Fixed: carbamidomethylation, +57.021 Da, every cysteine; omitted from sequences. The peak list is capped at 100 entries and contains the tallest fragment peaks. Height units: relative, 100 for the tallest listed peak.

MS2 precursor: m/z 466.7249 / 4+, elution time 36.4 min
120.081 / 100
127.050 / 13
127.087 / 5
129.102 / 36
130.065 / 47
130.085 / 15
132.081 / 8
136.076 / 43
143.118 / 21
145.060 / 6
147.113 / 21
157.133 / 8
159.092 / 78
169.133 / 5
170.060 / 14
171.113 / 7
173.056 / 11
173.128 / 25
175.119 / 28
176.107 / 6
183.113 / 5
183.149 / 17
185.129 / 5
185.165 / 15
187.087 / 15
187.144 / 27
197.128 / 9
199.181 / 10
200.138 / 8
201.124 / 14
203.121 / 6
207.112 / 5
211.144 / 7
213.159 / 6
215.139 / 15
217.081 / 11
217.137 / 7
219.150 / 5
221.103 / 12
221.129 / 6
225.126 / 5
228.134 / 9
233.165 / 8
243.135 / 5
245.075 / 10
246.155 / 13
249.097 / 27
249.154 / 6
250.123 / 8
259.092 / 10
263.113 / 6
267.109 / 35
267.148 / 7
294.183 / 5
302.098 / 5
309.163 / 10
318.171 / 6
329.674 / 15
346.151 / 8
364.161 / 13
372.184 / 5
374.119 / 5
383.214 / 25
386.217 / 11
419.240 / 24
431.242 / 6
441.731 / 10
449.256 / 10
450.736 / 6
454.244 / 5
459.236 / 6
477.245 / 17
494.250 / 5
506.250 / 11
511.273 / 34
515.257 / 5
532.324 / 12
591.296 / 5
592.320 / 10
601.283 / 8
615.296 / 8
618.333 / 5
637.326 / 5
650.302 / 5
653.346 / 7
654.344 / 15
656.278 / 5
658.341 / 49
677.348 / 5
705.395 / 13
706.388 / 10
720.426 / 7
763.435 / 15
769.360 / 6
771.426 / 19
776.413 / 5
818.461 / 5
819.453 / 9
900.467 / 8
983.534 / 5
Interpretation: EHPLWGDEELFQHAR
Posterior probability: 99%
Molecular formula: C84H118N24O25; Theoretical neutral mass: 1862.8700 Da; Precursor error: +0.3 ppm; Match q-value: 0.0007; Precursor neutral mass: 1862.870 Da; Residues the ladder does not order: E1-H2, G6-D7
Labelled peaks:
immonium F	120.081
immonium W	159.092
y1	175.119
y2	246.155
b2-H2O	249.097
b2	267.109
internal-GDE	302.098
y5 2+	329.674
b3-H2O	346.151
b3	364.161
internal-DEE	374.119
y3	383.214
y6 2+	386.217
y7-H2O 2+	441.731
y7 2+	450.736
internal-PLWG	454.244
b4-H2O	459.236
b4	477.245
y4-NH3	494.250
y8-H2O 2+	506.250
y4	511.273
y8 2+	515.257
y10 2+	601.283
y5	658.341
y6	771.426
y7	900.467

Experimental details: The enzyme used for digestion was trypsin. Run on Q Exactive HF, fragmented with HCD.